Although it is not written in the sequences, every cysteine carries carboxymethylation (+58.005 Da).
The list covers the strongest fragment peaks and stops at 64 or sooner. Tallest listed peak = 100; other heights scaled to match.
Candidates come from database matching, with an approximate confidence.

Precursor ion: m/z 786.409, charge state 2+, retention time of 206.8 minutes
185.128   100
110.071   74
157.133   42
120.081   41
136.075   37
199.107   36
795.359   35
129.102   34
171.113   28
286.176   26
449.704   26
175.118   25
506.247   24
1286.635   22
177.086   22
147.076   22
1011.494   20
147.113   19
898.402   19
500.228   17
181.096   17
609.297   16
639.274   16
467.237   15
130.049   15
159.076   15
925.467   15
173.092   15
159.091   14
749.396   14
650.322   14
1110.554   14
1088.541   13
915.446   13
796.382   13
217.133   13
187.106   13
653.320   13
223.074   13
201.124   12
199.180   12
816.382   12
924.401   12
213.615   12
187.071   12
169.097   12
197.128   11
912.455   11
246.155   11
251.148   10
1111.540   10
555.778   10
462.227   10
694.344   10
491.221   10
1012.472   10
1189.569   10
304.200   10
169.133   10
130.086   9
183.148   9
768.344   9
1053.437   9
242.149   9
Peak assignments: imm H = 110.071, imm Y = 136.075, a2 = 157.133, y2-H2O = 159.076, y2 = 177.086, b2 = 185.128, b3 = 286.176, y13++ = 694.344, y9 = 925.467, y10 = 1088.541, y11 = 1189.569, y12 = 1286.635
Top hit: LATPTYGDLNHLVSA 85%
Calculated monoisotopic mass: 1570.7991 Da; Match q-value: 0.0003; Protein match: Tubulin beta-3 chain (Tubb3, Q9ERD7); Protein positions: 217-231; Neutral mass: 1570.803 Da; Residues whose order the peaks leave open: L1-A2, G7-V13, S14-A15

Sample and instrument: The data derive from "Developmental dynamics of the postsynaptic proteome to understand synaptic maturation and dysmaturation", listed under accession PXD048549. The study's record names Callithrix jacchus and Mus musculus. Recorded for this sample: health: normal; time: adult; extract: postsynaptic density fraction. Protease used: trypsin. Spectra were recorded on Q Exactive HF-X using HCD fragmentation.